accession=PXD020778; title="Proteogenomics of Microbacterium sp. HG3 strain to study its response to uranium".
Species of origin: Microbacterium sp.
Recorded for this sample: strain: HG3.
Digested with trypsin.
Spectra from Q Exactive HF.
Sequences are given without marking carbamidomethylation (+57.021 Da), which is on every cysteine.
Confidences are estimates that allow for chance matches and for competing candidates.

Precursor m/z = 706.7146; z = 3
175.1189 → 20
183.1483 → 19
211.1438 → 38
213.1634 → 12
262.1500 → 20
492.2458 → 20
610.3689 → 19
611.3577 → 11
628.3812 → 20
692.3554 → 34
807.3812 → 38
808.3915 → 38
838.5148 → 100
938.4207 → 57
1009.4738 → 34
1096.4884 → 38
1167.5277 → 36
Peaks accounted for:
ion	m/z
y1	175.1189
int. PL-CO	183.1483
int. PL	211.1438
y2	262.1500
y4	492.2458
b6-H2O	610.3689
b6-NH3	611.3577
b6	628.3812
y6	692.3554
y7	807.3812
y7 M+1	808.3915
b8	838.5148
y8	938.4207
y9	1009.4738
y10	1096.4884
y11	1167.5277
Peptide call: RISVATPLLASAMDTVTESR
Confidence: 0.99
Molecular formula: C89H156N26O31S
Theoretical neutral mass: 2117.1151 Da
Precursor error: +3.3 ppm
Explained intensity: 98%
Bond coverage: 11 of 19